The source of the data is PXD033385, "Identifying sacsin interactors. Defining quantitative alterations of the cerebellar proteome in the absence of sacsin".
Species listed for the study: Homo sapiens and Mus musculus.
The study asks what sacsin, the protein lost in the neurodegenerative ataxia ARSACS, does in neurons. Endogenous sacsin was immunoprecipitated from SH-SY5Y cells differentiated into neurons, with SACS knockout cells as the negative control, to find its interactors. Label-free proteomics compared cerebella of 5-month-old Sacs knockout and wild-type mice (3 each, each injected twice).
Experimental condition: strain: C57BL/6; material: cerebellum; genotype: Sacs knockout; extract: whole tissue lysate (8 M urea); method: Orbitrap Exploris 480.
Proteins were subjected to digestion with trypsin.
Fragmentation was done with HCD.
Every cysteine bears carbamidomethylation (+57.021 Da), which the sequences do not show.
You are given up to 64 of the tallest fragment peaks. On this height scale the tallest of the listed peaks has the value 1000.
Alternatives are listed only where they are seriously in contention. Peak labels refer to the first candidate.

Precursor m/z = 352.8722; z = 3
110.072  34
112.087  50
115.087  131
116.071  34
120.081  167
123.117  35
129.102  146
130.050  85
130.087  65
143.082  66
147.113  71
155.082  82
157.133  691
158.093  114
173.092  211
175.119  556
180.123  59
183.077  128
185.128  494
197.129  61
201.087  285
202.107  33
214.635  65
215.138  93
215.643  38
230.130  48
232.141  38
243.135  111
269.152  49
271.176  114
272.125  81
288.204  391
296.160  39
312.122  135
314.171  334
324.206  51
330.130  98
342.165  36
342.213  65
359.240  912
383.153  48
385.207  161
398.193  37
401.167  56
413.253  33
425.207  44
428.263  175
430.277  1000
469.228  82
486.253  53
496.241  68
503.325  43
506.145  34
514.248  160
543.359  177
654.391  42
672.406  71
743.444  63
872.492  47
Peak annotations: 175.119 y1, 288.204 y2, 359.240 y3, 180.123 y3^2+, 430.277 y4, 215.643 y4^2+, 543.359 y5, 672.406 y6, 743.444 y7, 872.492 y8, 185.128 b2, 314.171 b3, 385.207 b4, 514.248 b5, 158.093 y1-NH3, 271.176 y2-NH3, 342.213 y3-NH3, 413.253 y4-NH3, 654.391 y6-H2O, 296.160 b3-H2O, 496.241 b5-H2O, 157.133 a2, 486.253 a5, 115.087 int. AA-CO, 143.082 int. AA, 173.092 int. EA-CO, 183.077 int. EA-H2O, 201.087 int. EA, 215.138 int. LE-CO, 243.135 int. LE, 330.130 int. EAE, 112.087 R-NH3 immonium
What it could be:
- ALEAELAALR: high
Monoisotopic mass: 1055.5975 Da | Backbone bonds with an ion: 8 of 9